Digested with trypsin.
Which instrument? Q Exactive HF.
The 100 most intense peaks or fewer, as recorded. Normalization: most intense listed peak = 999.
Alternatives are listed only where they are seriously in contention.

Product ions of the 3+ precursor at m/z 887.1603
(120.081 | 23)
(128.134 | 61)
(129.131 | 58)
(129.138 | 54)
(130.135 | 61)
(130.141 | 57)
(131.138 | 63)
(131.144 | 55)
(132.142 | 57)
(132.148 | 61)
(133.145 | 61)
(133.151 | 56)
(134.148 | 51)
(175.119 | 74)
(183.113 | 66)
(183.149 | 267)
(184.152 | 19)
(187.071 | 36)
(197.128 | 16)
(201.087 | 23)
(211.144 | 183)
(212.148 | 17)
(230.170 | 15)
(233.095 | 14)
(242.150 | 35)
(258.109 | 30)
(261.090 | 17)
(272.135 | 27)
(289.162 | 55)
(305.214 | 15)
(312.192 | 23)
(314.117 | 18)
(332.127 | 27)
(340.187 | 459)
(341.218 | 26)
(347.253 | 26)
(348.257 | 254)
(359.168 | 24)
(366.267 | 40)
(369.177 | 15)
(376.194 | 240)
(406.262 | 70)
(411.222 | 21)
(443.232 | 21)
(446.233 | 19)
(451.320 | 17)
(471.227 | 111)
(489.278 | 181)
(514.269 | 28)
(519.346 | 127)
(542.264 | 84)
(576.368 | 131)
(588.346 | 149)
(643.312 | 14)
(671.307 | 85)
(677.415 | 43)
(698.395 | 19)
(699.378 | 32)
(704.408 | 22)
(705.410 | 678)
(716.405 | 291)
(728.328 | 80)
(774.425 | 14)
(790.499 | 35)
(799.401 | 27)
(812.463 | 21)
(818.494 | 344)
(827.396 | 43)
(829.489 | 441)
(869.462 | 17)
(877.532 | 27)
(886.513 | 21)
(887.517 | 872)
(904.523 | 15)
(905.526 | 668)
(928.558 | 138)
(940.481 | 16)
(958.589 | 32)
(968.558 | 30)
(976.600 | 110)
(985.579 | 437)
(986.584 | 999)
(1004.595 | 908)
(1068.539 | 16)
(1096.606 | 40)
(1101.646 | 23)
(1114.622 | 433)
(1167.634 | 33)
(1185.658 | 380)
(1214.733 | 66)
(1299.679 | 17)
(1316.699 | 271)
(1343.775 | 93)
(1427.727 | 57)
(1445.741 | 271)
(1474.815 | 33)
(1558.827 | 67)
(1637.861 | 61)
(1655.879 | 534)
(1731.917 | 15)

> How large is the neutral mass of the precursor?
Taking the proton mass 1.00728 off the m/z and then multiplying by 3 gives 2658.459 Da.

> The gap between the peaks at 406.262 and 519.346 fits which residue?
The distance between the peaks is 113.084, which fits the residue mass of leucine or isoleucine (L/I), 113.084.

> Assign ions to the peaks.
reporter ion 128.13 | reporter ion 129.13 | reporter ion 129.14 | reporter ion 130.14 | reporter ion 130.14 | reporter ion 131.14 | reporter ion 131.14 | reporter ion 132.14 | reporter ion 132.15 | reporter ion 133.15 | reporter ion 133.15 | reporter ion 134.15 | y1 175.12 | int PI-CO 183.15 | int PI-CO iso1 184.15 | int GE 187.07 | int VP 197.13 | int AE 201.09 | int PI 211.14 | int PI iso1 212.15 | int EM-CO 233.10 | int LQ 242.15 | int AEG 258.11 | int EM 261.09 | y2-NH3 272.14 | y2 289.16 | tag ion 305.21 | int EMA-H2O 314.12 | int EMA 332.13 | int PIE 340.19 | int VLQ 341.22 | y3-NH3 359.17 | y3 376.19 | b1 406.26 | int PIEM 471.23 | y4 489.28 | b2 519.35 | int PIEMA 542.26 | b3 576.37 | y5 588.35 | int PIEMAE 671.31 | a4 677.42 | y6-H2O 698.40 | y6-NH3 699.38 | b4 705.41 | y6 716.41 | a5 790.50 | y7-NH3 812.46 | b5 818.49 | y7 829.49 | y16-NH3++ 869.46 | a6 877.53 | b6 905.53 | y8 928.56 | y9-NH3 968.56 | a7 976.60 | y9 985.58 | b7-H2O 986.58 | b7 1004.60 | y10-H2O 1096.61 | b8 1101.65 | y10 1114.62 | y11 1185.66 | b9 1214.73 | y12-NH3 1299.68 | y12 1316.70 | b10 1343.78 | y13-H2O 1427.73 | y13 1445.74 | b11 1474.82 | y14 1558.83 | y15-H2O 1637.86 | y15 1655.88 | b14 1731.92

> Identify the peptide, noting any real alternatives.
- [TMTpro]-TLGEISVPIEMAEGVLQVLSNR	99%

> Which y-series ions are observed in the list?
y1, y2, y3, y4, y5, y6, y7, y8, y9, y10, y11, y12, y13, y14 and y15.